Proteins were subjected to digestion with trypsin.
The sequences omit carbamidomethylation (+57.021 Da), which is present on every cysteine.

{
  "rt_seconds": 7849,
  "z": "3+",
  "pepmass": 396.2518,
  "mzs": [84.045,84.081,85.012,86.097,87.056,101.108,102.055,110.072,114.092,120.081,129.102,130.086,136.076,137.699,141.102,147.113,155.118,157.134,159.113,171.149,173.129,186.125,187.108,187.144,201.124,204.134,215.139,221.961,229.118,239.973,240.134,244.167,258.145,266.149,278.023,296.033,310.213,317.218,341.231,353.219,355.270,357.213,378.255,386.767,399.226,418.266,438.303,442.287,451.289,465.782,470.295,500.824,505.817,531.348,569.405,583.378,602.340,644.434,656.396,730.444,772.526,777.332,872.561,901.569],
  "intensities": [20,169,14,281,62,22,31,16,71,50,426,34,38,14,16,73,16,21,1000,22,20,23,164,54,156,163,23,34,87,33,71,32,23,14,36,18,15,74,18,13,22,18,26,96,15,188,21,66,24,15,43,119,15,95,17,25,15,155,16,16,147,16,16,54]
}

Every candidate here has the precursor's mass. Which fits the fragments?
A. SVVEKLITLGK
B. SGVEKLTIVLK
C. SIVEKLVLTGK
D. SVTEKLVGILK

Result: A, SVVEKLITLGK.

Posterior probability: 99%
Ions assigned:
mz,ion
84.045,immonium E-H2O
84.081,immonium K-NH3
86.097,immonium L/I
101.108,immonium K
102.055,immonium E
129.102,y1-H2O
130.086,y1-NH3
147.113,y1
159.113,y3^2+
186.125,y2-H2O
187.108,b2
187.144,internal IT-CO
201.124,y4-NH3^2+
204.134,y2
215.139,internal IT
229.118,internal VE
240.134,internal EK-H2O
258.145,internal EK
317.218,y3
355.270,internal KLI
357.213,internal VEK
378.255,y7-NH3^2+
386.767,y7^2+
418.266,y4
442.287,y8-H2O^2+
451.289,y8^2+
470.295,internal VEKL
500.824,y9^2+
531.348,y5
644.434,y6
656.396,b6
772.526,y7
901.569,y8